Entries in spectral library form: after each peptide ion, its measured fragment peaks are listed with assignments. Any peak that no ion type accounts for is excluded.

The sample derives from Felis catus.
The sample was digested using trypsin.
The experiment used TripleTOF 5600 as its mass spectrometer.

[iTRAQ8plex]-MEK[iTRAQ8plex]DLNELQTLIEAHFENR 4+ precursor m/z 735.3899
110.07(61) imm H;175.12(21) y1;209.10(23) internal-AH;272.14(19) y2-NH3;285.14(18) internal-HF;
289.16(42) y2;338.15(17) internal-EAH;418.21(22) y3;436.25(40) b1;556.81(52) b4++;
565.28(76) y4;565.30(36) b2;702.33(72) y5;773.37(93) y6;884.40(17) y7-H2O;
902.42(82) y7;997.59(15) b3;1015.51(50) y8;1128.60(24) y9;1225.70(29) b5;
1229.61(20) y10;1339.74(47) b6;1357.67(16) y11;1468.78(100) b7;1581.89(29) b8;
1709.93(19) b9;1792.94(25) b10-H2O
Estimated probability: 99%

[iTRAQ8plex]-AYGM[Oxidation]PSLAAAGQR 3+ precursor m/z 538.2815
136.08(41) imm Y;157.10(31) internal-PS-CO;167.08(9) internal-PS-H2O;175.12(28) y1;185.09(15) internal-PS;
186.09(9) internal-GQ;286.15(9) y2-NH3;343.18(16) y3-NH3;348.25(9) a1;376.25(100) b1;
431.24(24) y4;502.27(38) y5;511.32(12) a2;573.30(46) y6;596.34(93) b3;
686.39(28) y7;743.36(14) b4;773.42(23) y8;870.47(37) y9;909.45(11) b6-H2O
Estimated probability: 99%

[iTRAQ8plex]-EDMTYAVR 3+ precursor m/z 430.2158
104.05(23) imm M;136.07(65) imm Y;175.12(58) y1;237.12(39) internal-TY-CO;257.16(29) y2-NH3;
265.12(27) internal-TY;305.21(26) cleaved tag;336.15(26) internal-TYA;406.27(13) a1;434.25(68) b1;
508.29(81) y4;549.28(100) b2;609.33(42) y5;680.34(42) b3;722.35(6) y6-H2O;
740.37(10) y6
Estimated probability: 95%

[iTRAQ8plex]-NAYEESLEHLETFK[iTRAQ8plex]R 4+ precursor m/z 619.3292
102.05(11) imm E;110.07(37) imm H;136.07(84) imm Y;175.12(15) y1;223.15(11) internal-HL-CO;
251.15(13) internal-HL;305.21(10) cleaved tag;362.18(10) internal-LEH-H2O;380.19(6) internal-LEH;391.26(8) a1;
419.25(100) b1;462.29(35) a2;490.29(85) b2;625.36(11) a3;653.35(40) b3;
682.38(7) y8++;754.47(5) y3;782.41(10) b4;838.49(5) y4-NH3;855.55(6) y4;
911.44(12) b5;980.46(6) b6-H2O;984.57(16) y5;1097.65(11) y6;1234.72(18) y7;
1345.75(5) y8-H2O
Estimated probability: 99%

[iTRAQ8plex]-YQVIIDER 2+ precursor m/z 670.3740
136.07(4) imm Y;158.09(4) y1-NH3;175.12(26) y1;286.15(5) y2-H2O;287.13(9) y2-NH3;
304.16(93) y2;402.17(6) y3-NH3;419.20(3) y3;440.27(8) a1;468.28(14) b1;
532.27(7) y4;568.34(4) a2;645.36(5) y5;667.40(5) a3;695.40(18) b3;
744.42(7) y6;808.49(12) b4;854.49(7) y7-H2O;855.45(5) y7-NH3;872.47(12) y7;
1036.60(20) b6;1339.75(100) precursor
Estimated probability: 99%

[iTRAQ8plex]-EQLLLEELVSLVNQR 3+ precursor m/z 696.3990
158.09(11) y1-NH3;175.12(21) y1;303.18(13) y2;305.21(15) cleaved tag;400.19(27) y3-NH3;
417.22(25) y3;434.25(35) b1;516.28(13) y4;562.31(100) b2;629.38(15) y5;
647.41(30) a3;658.38(14) b3-NH3;675.40(88) b3;716.40(29) y6;760.48(14) a4;
788.48(89) b4;815.47(47) y7;901.55(46) b5;928.53(26) y8;1030.58(16) b6;
1057.62(30) y9;1159.65(11) b7;1186.63(13) y10
Estimated probability: 99%